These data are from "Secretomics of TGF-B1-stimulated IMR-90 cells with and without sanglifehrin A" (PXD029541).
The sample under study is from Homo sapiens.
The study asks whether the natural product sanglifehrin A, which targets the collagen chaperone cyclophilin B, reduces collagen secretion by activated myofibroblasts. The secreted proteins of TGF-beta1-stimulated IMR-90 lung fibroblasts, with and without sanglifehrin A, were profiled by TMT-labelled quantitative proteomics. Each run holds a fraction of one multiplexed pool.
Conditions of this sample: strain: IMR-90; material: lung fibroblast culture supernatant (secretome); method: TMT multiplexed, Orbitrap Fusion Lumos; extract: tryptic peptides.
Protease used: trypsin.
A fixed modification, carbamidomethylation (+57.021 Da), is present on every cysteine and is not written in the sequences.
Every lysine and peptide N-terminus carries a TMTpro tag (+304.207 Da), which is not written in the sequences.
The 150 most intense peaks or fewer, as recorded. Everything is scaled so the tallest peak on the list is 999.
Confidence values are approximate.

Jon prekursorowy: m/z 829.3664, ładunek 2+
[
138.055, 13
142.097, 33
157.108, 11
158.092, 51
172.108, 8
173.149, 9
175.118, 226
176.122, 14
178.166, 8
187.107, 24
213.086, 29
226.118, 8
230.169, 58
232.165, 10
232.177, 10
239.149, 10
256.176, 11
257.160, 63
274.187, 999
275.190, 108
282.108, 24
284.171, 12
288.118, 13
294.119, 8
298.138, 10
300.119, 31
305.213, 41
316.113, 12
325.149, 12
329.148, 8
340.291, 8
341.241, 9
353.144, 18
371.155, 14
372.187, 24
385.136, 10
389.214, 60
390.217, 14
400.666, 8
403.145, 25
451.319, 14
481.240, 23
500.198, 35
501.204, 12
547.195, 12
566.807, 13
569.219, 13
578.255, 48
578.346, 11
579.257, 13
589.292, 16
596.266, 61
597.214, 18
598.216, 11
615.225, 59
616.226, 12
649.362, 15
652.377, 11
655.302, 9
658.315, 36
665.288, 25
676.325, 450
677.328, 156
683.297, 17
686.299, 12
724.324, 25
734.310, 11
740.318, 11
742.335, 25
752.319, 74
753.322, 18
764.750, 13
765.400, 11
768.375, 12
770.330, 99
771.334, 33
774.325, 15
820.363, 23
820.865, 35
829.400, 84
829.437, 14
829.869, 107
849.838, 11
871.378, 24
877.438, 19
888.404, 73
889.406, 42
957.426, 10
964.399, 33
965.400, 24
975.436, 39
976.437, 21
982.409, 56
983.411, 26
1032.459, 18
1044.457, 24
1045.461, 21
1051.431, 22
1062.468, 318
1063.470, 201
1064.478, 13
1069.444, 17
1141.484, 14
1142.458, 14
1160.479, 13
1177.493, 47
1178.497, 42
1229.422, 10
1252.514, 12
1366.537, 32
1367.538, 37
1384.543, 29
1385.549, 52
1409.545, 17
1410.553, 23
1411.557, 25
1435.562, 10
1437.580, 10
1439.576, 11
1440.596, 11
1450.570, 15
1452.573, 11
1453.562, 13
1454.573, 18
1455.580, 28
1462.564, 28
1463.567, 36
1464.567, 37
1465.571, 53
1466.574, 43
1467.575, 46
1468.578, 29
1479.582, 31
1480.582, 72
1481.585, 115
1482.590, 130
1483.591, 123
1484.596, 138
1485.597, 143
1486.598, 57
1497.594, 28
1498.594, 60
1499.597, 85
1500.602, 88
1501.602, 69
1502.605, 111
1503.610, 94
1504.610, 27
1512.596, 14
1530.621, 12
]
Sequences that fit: unidentified